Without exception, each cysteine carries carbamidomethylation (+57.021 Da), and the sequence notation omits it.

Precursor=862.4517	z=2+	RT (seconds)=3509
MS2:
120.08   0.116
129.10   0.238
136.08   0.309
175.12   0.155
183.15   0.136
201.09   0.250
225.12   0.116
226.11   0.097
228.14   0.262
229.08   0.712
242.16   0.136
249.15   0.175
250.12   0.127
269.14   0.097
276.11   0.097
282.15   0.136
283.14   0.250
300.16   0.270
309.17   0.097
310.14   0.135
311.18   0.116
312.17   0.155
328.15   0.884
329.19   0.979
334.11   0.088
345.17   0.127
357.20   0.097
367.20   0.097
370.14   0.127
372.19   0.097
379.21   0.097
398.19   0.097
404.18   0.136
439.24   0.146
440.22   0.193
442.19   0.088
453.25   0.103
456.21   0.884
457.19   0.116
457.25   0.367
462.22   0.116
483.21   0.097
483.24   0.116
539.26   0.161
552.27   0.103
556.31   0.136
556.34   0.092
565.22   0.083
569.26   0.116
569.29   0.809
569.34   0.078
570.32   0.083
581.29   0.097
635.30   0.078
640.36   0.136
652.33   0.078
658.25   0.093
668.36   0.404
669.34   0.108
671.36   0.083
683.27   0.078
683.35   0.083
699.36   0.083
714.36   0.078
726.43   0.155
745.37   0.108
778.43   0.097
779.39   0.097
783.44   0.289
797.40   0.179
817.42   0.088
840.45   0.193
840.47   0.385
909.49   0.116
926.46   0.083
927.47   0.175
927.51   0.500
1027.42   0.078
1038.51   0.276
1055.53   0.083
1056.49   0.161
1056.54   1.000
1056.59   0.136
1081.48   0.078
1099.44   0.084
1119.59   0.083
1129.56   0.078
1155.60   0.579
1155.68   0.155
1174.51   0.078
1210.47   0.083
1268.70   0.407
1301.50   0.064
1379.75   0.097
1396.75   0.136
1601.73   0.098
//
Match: QVEVLTEKEEKTYK [60%]
Fragment annotation:
129.10 y1-H2O
136.08 imm. Y
228.14 b2
569.29 y9-H2O++
569.34 b5
668.36 y5
699.36 b12-NH3++
779.39 y6-H2O
797.40 y6
909.49 b8-H2O
927.51 b8
1056.54 b9
1155.60 y9
1268.70 y10
1396.75 b12-H2O

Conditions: Sample origin: Mus musculus. Experimental condition: material: testis; genotype: pAcr-EGFP transgenic; extract: anti-GFP immunoprecipitation. The peptides result from digestion with trypsin. The instrument in this experiment was TripleTOF 5600.